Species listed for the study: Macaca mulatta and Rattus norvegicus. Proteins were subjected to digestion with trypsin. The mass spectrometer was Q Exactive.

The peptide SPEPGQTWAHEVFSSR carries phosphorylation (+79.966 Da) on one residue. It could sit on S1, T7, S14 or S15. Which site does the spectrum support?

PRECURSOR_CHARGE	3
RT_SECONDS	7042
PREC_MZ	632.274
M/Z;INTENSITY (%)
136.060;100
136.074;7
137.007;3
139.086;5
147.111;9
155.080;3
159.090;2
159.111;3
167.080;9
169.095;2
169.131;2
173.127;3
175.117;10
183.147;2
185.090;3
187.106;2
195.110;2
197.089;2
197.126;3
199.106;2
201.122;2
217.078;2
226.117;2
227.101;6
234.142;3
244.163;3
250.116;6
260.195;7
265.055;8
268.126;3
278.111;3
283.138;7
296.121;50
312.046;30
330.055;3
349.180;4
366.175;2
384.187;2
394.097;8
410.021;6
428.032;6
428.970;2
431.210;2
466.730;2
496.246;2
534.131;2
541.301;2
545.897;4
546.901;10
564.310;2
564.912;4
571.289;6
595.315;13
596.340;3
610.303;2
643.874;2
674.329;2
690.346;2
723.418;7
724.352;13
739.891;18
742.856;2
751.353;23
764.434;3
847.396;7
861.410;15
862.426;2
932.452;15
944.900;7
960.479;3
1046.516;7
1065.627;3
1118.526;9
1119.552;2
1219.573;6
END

The signal assigned to b2+ at 265.055, b3+ at 394.097 and y13++ at 751.353 is compatible with S1 and not with T7. Agreement with y13++ at 751.353, y7+ at 861.410 and y8+ at 932.452 is found for S1 but not for S14. When tested against y13++ at 751.353, y7+ at 861.410 and y8+ at 932.452, the placement at S1 holds and the placement at S15 does not. The site is S1, and the peptide is written S[Phospho]PEPGQTWAHEVFSSR.

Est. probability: 0.99
Fragment assignments: imm(W) at 159.09, b2-H3PO4+ at 167.08, y1+ at 175.12, b2+ at 265.06, internal-PGQ at 283.14, b3-H3PO4+ at 296.12, y3+ at 349.18, internal-HEV at 366.18, internal-PGQT at 384.19, b3+ at 394.10, y7++ at 431.21, y8++ at 466.73, y4+ at 496.25, y5+ at 595.32, y6+ at 724.35, y13++ at 751.35, y7+ at 861.41, y8+ at 932.45, y9+ at 1118.53, y10+ at 1219.57